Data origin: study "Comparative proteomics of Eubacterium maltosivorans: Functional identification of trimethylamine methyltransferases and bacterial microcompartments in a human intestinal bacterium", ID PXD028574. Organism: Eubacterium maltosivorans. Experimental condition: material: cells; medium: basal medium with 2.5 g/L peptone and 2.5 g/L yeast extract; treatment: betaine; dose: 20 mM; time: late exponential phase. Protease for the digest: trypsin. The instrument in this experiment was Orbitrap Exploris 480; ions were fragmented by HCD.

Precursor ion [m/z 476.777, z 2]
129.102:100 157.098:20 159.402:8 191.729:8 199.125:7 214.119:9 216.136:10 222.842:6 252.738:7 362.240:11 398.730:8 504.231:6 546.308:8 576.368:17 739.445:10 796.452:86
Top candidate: GVGYTLSKK
Posterior probability: 99%
Chemical formula: C43H73N11O13 | Calculated monoisotopic mass: 951.5389 Da | Intensity explained: 84% | Backbone bonds with an ion: 4 of 8 | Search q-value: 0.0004 | Protein: Stage 0 sporulation protein A homolog (CPZ25_001670, A0A4P9C3X5) | Location: 214-222 | Species: Eubacterium maltosivorans | Measured neutral mass: 951.539 Da | Order taken from the database: G1-V2, T5-L6, S7-K9
Assignments:
129.10: a2
157.10: b2
214.12: b3
216.14: internal SK
362.24: y3
398.73: y7²⁺
576.37: y5
739.45: y6
796.45: y7